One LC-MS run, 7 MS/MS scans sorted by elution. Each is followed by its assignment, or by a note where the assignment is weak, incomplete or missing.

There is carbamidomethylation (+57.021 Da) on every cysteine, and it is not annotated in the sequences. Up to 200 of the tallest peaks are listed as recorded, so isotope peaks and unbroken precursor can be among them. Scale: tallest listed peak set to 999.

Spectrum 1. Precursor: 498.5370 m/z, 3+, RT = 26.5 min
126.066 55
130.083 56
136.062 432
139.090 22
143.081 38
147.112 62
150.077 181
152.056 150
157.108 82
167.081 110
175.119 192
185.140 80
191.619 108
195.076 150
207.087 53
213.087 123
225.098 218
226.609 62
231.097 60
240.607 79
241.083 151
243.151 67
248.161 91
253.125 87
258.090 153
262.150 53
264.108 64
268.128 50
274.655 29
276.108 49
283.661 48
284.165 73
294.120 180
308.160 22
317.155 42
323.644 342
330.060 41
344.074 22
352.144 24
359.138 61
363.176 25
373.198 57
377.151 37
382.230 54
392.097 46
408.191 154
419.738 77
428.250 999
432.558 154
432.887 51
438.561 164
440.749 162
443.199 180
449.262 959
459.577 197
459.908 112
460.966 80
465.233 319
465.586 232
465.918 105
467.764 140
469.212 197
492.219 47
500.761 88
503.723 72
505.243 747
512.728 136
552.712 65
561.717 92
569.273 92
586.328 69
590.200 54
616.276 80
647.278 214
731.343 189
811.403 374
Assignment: EELSHS[+79.9663]PEPCTK 95%
Theoretical neutral mass: 1492.5905 Da
Precursor mass error: -0.9 ppm
Backbone bonds with an ion: 6 of 11
Taxon: Homo sapiens
Precursor neutral mass: 1492.589 Da
Residues whose order the peaks leave open: E1-L3, S4-S6, P7-E8
Peak assignments: 147.112 -> y1 | 231.097 -> a2 | 241.083 -> b2-H2O | 248.161 -> y2 | 253.125 -> y4++ | 359.138 -> internal PCT | 392.097 -> internal SHS[+79.9663] | 408.191 -> y3 | 469.212 -> y8-H3PO4++ | 505.243 -> y4 | 512.728 -> y9-H3PO4++ | 552.712 -> y9-H2O++ | 561.717 -> y9++ | 569.273 -> y10-H3PO4++ | 616.276 -> y5-H2O | 731.343 -> y6

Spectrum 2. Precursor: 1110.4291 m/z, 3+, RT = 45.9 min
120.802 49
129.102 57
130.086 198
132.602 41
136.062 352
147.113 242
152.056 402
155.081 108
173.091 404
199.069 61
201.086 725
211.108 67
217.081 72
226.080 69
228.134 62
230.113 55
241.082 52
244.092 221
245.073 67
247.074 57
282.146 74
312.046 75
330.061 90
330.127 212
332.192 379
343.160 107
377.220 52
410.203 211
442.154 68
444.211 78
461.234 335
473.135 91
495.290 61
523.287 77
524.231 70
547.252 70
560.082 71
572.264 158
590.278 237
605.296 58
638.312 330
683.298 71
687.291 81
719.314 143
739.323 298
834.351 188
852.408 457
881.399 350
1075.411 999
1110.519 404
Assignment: AEEPPSQLDQDTQVQDMDEGS[+79.9663]DDEEEGQK 90%
Theoretical neutral mass: 3328.2722 Da
Precursor mass error: -2.0 ppm
Backbone bonds with an ion: 11 of 28
Taxon: Homo sapiens
Precursor neutral mass: 3328.265 Da
Residues whose order the peaks leave open: A1-E2, S6-Q7, D9-D22, G27-Q28
Peak assignments: 129.102 -> y1-H2O | 130.086 -> y1-NH3 | 147.113 -> y1 | 173.091 -> a2 | 199.069 -> internal DT-H2O | 201.086 -> b2 | 217.081 -> internal DT | 228.134 -> internal QV | 230.113 -> internal TQ | 244.092 -> internal DQ | 247.074 -> internal DM | 282.146 -> internal PPS | 330.127 -> b3 | 332.192 -> y3 | 343.160 -> internal VQD | 410.203 -> internal PPSQ | 444.211 -> y4-NH3 | 461.234 -> y4 | 523.287 -> internal PPSQL | 524.231 -> b5 | 572.264 -> y5-H2O | 590.278 -> y5 | 638.312 -> internal PPSQLD | 719.314 -> y6 | 739.323 -> b7 | 834.351 -> y7 | 852.408 -> b8 | 1075.411 -> y10-H3PO4

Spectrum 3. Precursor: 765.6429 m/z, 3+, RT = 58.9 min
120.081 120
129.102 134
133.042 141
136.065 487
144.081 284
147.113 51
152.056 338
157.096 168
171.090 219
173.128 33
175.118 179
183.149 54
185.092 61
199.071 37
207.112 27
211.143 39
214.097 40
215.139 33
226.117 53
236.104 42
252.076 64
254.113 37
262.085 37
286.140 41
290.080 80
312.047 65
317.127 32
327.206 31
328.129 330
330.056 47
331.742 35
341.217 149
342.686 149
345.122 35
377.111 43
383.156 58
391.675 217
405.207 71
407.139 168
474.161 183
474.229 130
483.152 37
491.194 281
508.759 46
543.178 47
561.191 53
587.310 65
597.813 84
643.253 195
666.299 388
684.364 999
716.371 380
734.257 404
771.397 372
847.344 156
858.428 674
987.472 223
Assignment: CNECGKTFT[+79.9663]QMSSLVCHR 50%; else CNECGKT[+79.9663]FTQMSSLVCHR 35%
Taxon: Homo sapiens
Precursor neutral mass: 2293.907 Da
Peak assignments, assuming the first: 120.081 -> immonium F | 133.042 -> a1 | 175.118 -> y1 | 286.140 -> y4++ | 342.686 -> y5++ | 684.364 -> y5 | 771.397 -> y6 | 858.428 -> y7

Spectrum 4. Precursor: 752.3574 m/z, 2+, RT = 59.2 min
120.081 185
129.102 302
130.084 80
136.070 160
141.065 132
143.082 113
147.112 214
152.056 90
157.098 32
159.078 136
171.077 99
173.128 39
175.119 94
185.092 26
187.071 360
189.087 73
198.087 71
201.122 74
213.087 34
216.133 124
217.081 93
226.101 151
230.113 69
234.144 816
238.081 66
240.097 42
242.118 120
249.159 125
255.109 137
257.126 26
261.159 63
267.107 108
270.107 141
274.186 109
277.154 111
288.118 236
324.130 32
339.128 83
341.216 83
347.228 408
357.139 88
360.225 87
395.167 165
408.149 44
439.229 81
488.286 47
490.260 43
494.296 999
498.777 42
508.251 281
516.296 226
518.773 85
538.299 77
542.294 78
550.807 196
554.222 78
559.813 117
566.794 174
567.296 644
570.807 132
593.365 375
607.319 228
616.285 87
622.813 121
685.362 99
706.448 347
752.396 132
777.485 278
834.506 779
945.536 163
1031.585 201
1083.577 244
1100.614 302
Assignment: ADTSS[+79.9663]QGALVFLSK 95%
Theoretical neutral mass: 1502.7018 Da
Precursor mass error: -1.0 ppm
Backbone bonds with an ion: 10 of 13
Taxon: Homo sapiens
Precursor neutral mass: 1502.700 Da
Residues whose order the peaks leave open: A1-D2, S4-Q6
Peak assignments: 120.081 -> immonium F | 129.102 -> y1-H2O | 130.084 -> y1-NH3 | 147.112 -> y1 | 159.078 -> a2 | 171.077 -> internal TS-H2O | 173.128 -> internal LS-CO | 187.071 -> b2 | 189.087 -> internal TS | 201.122 -> internal LS | 216.133 -> y2-H2O | 217.081 -> internal DT | 234.144 -> y2 | 257.126 -> internal QGA | 261.159 -> internal FL | 270.107 -> b3-H2O | 288.118 -> b3 | 341.216 -> internal GALV | 347.228 -> y3 | 357.139 -> b4-H2O | 360.225 -> internal LVF | 494.296 -> y4 | 516.296 -> y10-H3PO4++ | 559.813 -> y11-H3PO4++ | 593.365 -> y5 | 706.448 -> y6 | 777.485 -> y7 | 834.506 -> y8 | 945.536 -> y9-NH3 | 1031.585 -> y10-H3PO4

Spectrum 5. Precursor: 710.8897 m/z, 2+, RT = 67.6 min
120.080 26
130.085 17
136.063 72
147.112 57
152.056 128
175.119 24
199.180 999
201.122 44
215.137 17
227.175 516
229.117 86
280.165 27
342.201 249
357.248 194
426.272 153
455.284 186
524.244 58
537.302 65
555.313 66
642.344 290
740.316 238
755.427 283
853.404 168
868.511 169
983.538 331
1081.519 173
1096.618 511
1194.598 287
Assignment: IILDLISES[+79.9663]PIK 99%
Theoretical neutral mass: 1419.7626 Da
Precursor mass error: +1.6 ppm
Backbone bonds with an ion: 8 of 11
Taxon: Homo sapiens
Precursor neutral mass: 1419.765 Da
Residues whose order the peaks leave open: S7-E8, P10-I11
Peak assignments: 130.085 -> y1-NH3 | 147.112 -> y1 | 199.180 -> a2 | 201.122 -> internal IS | 227.175 -> b2 | 229.117 -> internal LD | 342.201 -> internal ILD | 357.248 -> y3 | 426.272 -> y4-H3PO4 | 455.284 -> b4 | 524.244 -> y4 | 555.313 -> y5-H3PO4 | 642.344 -> y6-H3PO4 | 740.316 -> y6 | 755.427 -> y7-H3PO4 | 853.404 -> y7 | 868.511 -> y8-H3PO4 | 983.538 -> y9-H3PO4 | 1081.519 -> y9 | 1096.618 -> y10-H3PO4 | 1194.598 -> y10

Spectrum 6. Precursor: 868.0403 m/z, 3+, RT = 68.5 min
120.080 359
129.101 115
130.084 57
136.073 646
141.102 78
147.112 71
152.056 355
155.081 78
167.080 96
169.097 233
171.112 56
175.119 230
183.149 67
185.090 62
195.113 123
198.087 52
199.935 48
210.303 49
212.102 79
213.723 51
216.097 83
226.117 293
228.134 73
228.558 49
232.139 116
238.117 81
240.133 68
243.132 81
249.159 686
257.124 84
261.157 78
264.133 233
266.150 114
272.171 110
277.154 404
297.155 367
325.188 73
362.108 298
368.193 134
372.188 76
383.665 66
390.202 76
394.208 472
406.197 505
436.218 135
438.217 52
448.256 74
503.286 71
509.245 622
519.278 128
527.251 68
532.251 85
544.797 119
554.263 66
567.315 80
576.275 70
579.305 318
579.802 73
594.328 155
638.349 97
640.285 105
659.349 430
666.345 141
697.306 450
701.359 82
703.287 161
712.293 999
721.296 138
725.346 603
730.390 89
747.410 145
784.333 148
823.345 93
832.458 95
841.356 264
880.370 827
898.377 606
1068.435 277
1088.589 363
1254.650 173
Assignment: YIELFLNST[+79.9663]PGGGSGMGGSGMGGYGR 40%; else YIELFLNSTPGGGS[+79.9663]GMGGSGMGGYGR 35%; else YIELFLNS[+79.9663]TPGGGSGMGGSGMGGYGR 20%
Taxon: Homo sapiens
Precursor neutral mass: 2601.099 Da
Peak assignments, assuming the first: 120.080 -> immonium F | 136.073 -> immonium Y | 155.081 -> internal PG | 175.119 -> y1 | 212.102 -> internal PGG | 228.134 -> internal LN | 232.139 -> y2 | 243.132 -> internal IE | 249.159 -> a2 | 261.157 -> internal LF | 277.154 -> b2 | 372.188 -> internal ELF-H2O | 383.665 -> y8-H2O++ | 390.202 -> internal ELF | 406.197 -> b3 | 503.286 -> internal IELF | 509.245 -> y5 | 519.278 -> b4 | 638.349 -> a5 | 640.285 -> y6 | 666.345 -> b5 | 697.306 -> y7 | 712.293 -> y17-H2O++ | 721.296 -> y17++ | 784.333 -> y8 | 823.345 -> y9-H2O | 841.356 -> y9 | 880.370 -> y10-H2O | 898.377 -> y10 | 1068.435 -> y12-H2O

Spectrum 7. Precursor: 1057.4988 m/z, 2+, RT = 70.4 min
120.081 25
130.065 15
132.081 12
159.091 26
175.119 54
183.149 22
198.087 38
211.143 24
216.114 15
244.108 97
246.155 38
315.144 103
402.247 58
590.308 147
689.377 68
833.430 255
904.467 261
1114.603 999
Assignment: GWAFGSNS[+79.9663]LPIAGSVGMGVAR 55%; else GWAFGS[+79.9663]NSLPIAGSVGMGVAR 45%
Taxon: Homo sapiens
Precursor neutral mass: 2112.983 Da
Peak assignments, assuming the first: 120.081 -> immonium F | 159.091 -> immonium W | 175.119 -> y1 | 183.149 -> internal LP-CO | 211.143 -> internal LP | 216.114 -> a2 | 244.108 -> b2 | 246.155 -> y2 | 315.144 -> b3 | 402.247 -> y4 | 590.308 -> y6 | 689.377 -> y7 | 833.430 -> y9 | 904.467 -> y10 | 1114.603 -> y12

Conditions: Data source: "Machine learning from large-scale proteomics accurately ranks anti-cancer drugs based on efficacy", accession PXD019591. Sample source (organism): Homo sapiens. Conditions of this sample: material: cancer cell line. Enzymatic digestion was performed using trypsin. MS/MS acquired on Q Exactive Plus.